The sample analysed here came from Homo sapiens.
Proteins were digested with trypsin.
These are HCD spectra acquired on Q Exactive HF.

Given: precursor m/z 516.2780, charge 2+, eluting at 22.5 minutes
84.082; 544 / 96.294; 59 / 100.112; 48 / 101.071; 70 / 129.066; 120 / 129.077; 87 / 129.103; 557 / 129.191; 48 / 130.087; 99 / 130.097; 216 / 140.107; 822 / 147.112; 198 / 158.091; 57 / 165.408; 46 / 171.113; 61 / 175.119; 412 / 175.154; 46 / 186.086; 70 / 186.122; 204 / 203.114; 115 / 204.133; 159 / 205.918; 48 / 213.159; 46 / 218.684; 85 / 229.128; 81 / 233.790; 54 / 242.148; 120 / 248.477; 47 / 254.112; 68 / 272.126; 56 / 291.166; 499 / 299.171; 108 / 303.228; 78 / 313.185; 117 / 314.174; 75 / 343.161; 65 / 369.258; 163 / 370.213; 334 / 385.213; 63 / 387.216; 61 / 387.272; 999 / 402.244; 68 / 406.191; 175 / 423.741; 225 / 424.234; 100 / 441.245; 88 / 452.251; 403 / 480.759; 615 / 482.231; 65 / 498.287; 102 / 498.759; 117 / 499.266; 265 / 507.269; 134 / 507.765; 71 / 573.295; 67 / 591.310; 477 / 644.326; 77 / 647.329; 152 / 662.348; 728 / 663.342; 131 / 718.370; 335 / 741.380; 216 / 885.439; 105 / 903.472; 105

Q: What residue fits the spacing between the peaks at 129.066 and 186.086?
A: The gap equals 57.020 and corresponds to glycine (G), which has a residue mass of 57.021.

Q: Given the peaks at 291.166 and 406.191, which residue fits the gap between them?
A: Observed difference: 115.025. Matching residue: aspartate (D). Residue mass: 115.027.

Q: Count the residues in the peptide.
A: Length: 11 residues.

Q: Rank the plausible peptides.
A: AGGK(prop)AGKDSGK
Probability correct: 90%

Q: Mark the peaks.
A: y_7 (662.35) | y_10(2+) (480.76) | y_1-H2O (129.10) | imm. K-NH3 (84.08) | y_3 (291.17) | y_6 (591.31) | y_9(2+) (452.25) | b_4 (370.21) | y_8(2+) (423.74) | b_8 (741.38) | y_2-H2O (186.12) | y_1 (147.11) | y_4 (406.19) | y_2 (204.13) | p-H2O(2+) (507.27) | GK(prop) internal (242.15) | b_2 (129.07) | GK(prop)A internal (313.19) | GGK(prop) internal (299.17) | b_10 (885.44) | y_9 (903.47) | y_1-NH3 (130.09) | b_5 (441.25) | y_7-H2O (644.33) | p-NH3(2+) (507.77) | b_3 (186.09) | a_2 (101.07) | y_6-H2O (573.30) | a_3 (158.09)

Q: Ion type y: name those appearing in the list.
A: y1, y2, y3, y4, y6, y7, y8, y9 and y10.

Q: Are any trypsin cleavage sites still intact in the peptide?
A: n = 1; after K7.

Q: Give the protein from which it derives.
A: Histone H2A.Z (H2AZ1, P0C0S5), residues 2 to 12; the same sequence is also encoded elsewhere (other genes: 1).